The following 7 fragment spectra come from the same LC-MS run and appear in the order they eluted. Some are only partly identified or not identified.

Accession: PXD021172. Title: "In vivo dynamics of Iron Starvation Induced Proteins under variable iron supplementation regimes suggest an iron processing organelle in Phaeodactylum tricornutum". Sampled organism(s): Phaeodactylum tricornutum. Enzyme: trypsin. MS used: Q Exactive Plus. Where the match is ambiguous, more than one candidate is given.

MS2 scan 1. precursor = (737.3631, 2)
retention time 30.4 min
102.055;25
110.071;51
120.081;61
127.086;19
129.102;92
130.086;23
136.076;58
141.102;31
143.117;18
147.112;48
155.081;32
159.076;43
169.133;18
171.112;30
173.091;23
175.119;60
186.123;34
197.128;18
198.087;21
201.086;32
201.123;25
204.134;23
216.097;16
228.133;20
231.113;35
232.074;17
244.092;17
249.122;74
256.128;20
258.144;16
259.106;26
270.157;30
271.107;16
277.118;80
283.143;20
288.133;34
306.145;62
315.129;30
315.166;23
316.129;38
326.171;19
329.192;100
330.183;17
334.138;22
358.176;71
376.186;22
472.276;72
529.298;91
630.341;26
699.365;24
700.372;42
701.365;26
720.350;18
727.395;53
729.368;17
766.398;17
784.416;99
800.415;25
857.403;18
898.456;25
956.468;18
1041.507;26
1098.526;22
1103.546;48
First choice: EFVAENPGTPVE[+57.0215]K - 0.65
Neutral mass: 1472.712 Da
Peak assignments:
147.112  y1 +K
529.298  y4 +PVE[+57.0215]
630.341  y5 +T
784.416  y7 +PG
898.456  y8 +N
1098.526  y10 +AE
277.118  b2 +EF
376.186  b3 +V
129.102  y1-H2O
130.086  y1-NH3
315.166  y2-H2O
766.398  y7-H2O
259.106  b2-H2O
358.176  b3-H2O
102.055  a1
249.122  a2
256.128  int. PGT
315.129  int. AEN
120.081  immonium F

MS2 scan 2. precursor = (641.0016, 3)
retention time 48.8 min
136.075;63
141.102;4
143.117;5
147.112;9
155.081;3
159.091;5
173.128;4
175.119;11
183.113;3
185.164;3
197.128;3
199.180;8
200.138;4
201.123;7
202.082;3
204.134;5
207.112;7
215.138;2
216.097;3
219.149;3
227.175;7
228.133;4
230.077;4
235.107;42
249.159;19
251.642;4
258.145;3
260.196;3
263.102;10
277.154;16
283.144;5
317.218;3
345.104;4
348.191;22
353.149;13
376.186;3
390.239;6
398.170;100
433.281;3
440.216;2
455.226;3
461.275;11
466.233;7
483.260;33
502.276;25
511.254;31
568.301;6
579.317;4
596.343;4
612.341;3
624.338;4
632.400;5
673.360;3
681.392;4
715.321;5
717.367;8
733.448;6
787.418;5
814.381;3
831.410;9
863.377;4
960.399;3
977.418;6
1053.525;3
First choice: GPKD[+57.0215]LLNDDYTSSVVLK - 0.35; or [+57.0215]-GPKDLLNDDYTSSVVLK - 0.25; or GPK[+57.0215]DLLNDDYTSSVVLK - 0.10
The fragments leave the site open.
Neutral mass: 1919.983 Da
Peak assignments (top candidate):
147.112  y1 +K
260.196  y2 +L
632.400  y6
733.448  y7 +T
155.081  b2 +GP
455.226  b4 +KD[+57.0215]
568.301  b5 +L
681.392  b6 +L
831.410  b15²⁺
136.075  immonium Y

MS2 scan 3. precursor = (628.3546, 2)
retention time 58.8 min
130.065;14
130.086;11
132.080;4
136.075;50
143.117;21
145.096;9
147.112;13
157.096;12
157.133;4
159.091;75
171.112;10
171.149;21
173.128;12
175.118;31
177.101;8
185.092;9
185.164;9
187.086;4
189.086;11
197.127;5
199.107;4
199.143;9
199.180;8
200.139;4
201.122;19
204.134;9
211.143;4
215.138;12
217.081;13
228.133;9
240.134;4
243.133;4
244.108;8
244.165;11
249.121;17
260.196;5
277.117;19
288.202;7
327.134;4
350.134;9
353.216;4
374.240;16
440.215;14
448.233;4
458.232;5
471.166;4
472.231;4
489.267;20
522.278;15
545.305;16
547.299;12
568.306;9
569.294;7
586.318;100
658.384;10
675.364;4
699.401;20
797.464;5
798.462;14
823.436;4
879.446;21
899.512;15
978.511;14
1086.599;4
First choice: LGWTVIPN[+0.9840]NLK - 0.90; or LGWTVIPNN[+0.9840]LK - 0.10
The fragments leave the site open.
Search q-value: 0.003; Source protein: Aminotransferase class I/classII large domain-containing protein (PHATRDRAFT_22909, B7G959); Neutral mass: 1254.695 Da
Peak assignments (top candidate):
147.112  y1 +K
260.196  y2 +L
374.240  y3 +N
489.267  y4 +N[+0.9840]
586.318  y5 +P
699.401  y6 +I
798.462  y7 +V
899.512  y8 +T
171.112  b2 +LG
458.232  b4 +WT
130.086  y1-NH3
569.294  y5-NH3
978.511  b9-H2O
143.117  a2
173.128  int. TV-CO
200.139  int. NL-CO
201.122  int. TV
211.143  int. IP
228.133  int. NL
244.108  int. GW
440.215  int. IPN[+0.9840]N
159.091  immonium W

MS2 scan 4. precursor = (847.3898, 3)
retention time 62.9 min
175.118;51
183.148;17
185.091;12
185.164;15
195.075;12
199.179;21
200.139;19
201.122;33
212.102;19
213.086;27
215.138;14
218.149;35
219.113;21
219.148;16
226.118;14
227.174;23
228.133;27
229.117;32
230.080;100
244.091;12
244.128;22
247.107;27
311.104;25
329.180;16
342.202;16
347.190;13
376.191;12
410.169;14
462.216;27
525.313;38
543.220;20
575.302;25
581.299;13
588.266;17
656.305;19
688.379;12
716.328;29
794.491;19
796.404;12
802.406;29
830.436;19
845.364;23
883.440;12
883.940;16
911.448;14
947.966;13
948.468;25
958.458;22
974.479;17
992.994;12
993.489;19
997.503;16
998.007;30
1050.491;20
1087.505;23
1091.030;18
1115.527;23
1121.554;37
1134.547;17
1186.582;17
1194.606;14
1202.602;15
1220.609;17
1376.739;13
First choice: YM[+15.9949]EDYYTGRDQWLNIIDEAK isolated at M+1 - 0.90
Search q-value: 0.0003; Source protein: Calcineurin-like phosphoesterase domain-containing protein (PTTT1_LOCUS41649, A0A8J9SC46); Neutral mass: 2539.148 Da (M+1 peak)
Peak assignments:
218.149  y2 +AK
347.190  y3 +E
462.216  y4 +D
575.302  y5 +I
688.379  y6 +I
911.448  y15²⁺
992.994  y16²⁺ +Y
1050.491  y17²⁺ +D
311.104  b2 +YM[+15.9949]
200.139  y2-H2O
201.122  y2-NH3
329.180  y3-H2O
247.107  b2-CH4SO
993.489  y16²⁺ M+1

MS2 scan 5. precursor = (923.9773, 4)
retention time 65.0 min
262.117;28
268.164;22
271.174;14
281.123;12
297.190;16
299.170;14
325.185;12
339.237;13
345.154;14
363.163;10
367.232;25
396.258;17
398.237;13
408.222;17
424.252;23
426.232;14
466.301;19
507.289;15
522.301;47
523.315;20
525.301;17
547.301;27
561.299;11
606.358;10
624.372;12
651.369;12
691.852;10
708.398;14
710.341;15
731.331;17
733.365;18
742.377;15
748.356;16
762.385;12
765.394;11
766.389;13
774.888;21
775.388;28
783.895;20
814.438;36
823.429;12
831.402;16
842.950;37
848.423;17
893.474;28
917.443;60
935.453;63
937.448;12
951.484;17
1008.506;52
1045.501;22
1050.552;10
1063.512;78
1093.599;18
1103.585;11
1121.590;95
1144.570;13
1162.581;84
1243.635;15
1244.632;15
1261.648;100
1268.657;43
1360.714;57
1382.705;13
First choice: unknown
Neutral mass: 3691.880 Da

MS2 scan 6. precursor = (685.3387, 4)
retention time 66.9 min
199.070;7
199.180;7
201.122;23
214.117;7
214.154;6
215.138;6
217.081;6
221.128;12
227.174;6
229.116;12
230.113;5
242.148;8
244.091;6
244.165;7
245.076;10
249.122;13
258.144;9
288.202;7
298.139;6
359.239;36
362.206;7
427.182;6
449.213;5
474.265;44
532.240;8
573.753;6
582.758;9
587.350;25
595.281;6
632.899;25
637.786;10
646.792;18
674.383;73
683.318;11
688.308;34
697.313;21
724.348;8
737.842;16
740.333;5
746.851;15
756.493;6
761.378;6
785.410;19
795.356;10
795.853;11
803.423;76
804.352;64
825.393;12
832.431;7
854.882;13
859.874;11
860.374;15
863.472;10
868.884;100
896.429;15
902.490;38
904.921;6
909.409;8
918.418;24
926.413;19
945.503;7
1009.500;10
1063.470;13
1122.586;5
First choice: RYEAYGWHTQTVDEVVESLDALR isolated at M+1 - 0.99
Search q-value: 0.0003; Source protein: transketolase (PHATRDRAFT_29260, B7G5R3); Neutral mass: 2737.326 Da (M+1 peak)
Peak assignments:
288.202  y2 +LR
359.239  y3 +A
474.265  y4 +D
587.350  y5 +L
674.383  y6 +S
803.423  y7 +E
902.490  y8 +V
449.213  b3 +RYE
683.318  b5 +AY
740.333  b6 +G
926.413  b7 +W
1063.470  b8 +H
532.240  b8²⁺
582.758  b9²⁺ +T
646.792  b10²⁺ +Q
697.313  b11²⁺ +T
746.851  b12²⁺ +V
868.884  b14²⁺ +DE
918.418  b15²⁺ +V
785.410  y7-H2O
573.753  b9-H2O²⁺
637.786  b10-H2O²⁺
688.308  b11-H2O²⁺
737.842  b12-H2O²⁺
795.356  b13-H2O²⁺
795.853  b13-NH3²⁺
859.874  b14-H2O²⁺
860.374  b14-NH3²⁺
909.409  b15-H2O²⁺
199.070  int. ES-H2O
201.122  int. TV
217.081  int. ES
229.116  int. EV
230.113  int. TQ
245.076  int. DE

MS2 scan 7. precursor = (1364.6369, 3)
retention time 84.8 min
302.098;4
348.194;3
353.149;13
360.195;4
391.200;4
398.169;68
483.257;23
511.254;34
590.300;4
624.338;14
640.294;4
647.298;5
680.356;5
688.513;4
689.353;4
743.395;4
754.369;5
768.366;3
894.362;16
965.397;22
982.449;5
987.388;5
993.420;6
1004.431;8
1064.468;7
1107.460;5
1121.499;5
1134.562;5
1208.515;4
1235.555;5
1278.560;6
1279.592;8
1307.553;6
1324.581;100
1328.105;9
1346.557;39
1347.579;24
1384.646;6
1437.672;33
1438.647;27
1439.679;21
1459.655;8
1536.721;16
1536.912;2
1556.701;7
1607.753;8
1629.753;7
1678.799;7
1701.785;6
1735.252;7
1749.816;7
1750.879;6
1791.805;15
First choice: YAYIIENDGFTEKAEAEGATFAAAVLPYVASC[+57.0215]NAEDAK with a sodium ion in place of a proton (+21.982 Da) (unlocalised) - 0.40
Neutral mass: 4090.889 Da
Peak assignments:
647.298  y6
894.362  y8 +SC[+57.0215]
965.397  y9 +A
1064.468  y10 +V
1324.581  y12 +PY
1437.672  y13 +L
1536.721  y14 +V
1607.753  y15 +A
1678.799  y16 +A
1749.816  y17 +A
398.169  b3 +YAY
511.254  b4 +I
624.338  b5 +I
1004.431  b8 +E[+21.9819]ND
1208.515  b10 +GF
1278.560  b24²⁺
1328.105  b25²⁺ +V
1384.646  b26²⁺ +L
1307.553  y12-NH3
987.388  b8-NH3
483.257  a4